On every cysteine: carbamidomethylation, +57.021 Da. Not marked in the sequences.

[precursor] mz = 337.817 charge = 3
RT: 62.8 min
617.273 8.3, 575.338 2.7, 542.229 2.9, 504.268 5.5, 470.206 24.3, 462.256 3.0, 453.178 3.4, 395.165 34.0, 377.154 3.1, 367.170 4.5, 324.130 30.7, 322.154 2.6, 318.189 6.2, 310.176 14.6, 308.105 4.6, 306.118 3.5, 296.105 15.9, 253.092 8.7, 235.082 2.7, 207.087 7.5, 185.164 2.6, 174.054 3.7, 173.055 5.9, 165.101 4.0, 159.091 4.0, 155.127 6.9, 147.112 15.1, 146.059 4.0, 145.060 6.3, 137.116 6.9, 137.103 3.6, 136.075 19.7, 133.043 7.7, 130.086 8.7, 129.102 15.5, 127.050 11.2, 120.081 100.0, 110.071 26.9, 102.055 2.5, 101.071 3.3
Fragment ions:
mz,ion
147.11,y1 +K
310.18,y2 +Y
470.21,y3 +C
617.27,y4 +F
253.09,b2 +HN[Deamidated]
127.05,b2^2
324.13,b3 +A
395.17,b4 +A
542.23,b5 +F
129.10,y1-H2O
130.09,y1-NH3
453.18,y3-NH3
235.08,b2-H2O
306.12,b3-H2O
377.15,b4-H2O
367.17,a4
308.11,int FC
110.07,imm. H
120.08,imm. F
133.04,imm. C(cam)
136.08,imm. Y
Top hit: HN[Deamidated]AAFCYK - 99%
Molecular formula: C45H62N12O13S
Monoisotopic mass: 1010.4280 Da
Explained intensity: 78%
Protein match: Sorbitol dehydrogenase (SORD, Q00796)
Organism: Homo sapiens
Observed mass: 1010.429 Da
Order not shown by the fragments: H1-N2

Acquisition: Sample species: Homo sapiens. Conditions of this sample: material: prostate tissue (FFPE radical prostatectomy); extract: whole cell protein extract, SAX fractionated; method: Super-SILAC spike-in reference, Q Exactive. The digesting enzyme was trypsin. Fragmentation was done with HCD.